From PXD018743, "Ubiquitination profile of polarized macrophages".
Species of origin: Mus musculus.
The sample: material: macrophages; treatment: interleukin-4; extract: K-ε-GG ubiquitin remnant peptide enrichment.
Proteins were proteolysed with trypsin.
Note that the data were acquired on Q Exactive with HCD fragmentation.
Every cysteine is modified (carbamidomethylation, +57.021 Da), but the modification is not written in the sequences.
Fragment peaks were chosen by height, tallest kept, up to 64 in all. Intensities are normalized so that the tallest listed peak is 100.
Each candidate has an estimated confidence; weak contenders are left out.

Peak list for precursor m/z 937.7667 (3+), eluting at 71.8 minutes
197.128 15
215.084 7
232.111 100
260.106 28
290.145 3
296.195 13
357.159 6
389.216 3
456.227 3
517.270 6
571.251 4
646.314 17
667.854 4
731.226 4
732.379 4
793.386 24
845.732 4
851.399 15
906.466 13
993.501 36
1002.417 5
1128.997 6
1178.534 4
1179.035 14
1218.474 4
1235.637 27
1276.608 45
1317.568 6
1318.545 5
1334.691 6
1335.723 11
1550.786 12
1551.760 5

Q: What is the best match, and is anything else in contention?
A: CVPVVCDSSQESEVK[GG]SLFEQVDR (99%)

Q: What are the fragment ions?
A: internal VP (197.128), a2 (232.111), b2 (260.106), y2 (290.145), internal VPV (296.195), b3 (357.159), y3 (389.216), b4 (456.227), y4 (517.270), internal PVVCD (571.251), y5 (646.314), y10++ (667.854), y11++ (732.379), y6 (793.386), y21+++ (851.399), y7 (906.466), y8 (993.501), y18++ (1128.997), y19++ (1178.534), y9 (1235.637), y21++ (1276.608), y10 (1334.691), y12 (1550.786)